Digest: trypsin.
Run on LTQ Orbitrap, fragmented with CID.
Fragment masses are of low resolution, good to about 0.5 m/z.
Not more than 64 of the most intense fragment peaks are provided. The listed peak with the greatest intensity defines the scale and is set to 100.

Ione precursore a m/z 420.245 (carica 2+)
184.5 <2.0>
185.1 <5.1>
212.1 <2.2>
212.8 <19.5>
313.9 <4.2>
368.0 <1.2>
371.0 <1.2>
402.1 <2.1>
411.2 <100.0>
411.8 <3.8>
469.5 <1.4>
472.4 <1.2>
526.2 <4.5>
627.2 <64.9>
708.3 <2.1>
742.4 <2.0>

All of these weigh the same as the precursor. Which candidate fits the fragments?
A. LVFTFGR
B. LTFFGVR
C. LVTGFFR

Result: C, LVTGFFR. Number of matched b and y ions: 3 for A, 0 for B and 6 for C.

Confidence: 95%
Peak assignments: [(185.1, "a2"), (212.8, "b2"), (371.0, "b4"), (411.2, "parent-H2O²⁺"), (526.2, "y4"), (627.2, "y5"), (708.3, "y6-H2O")]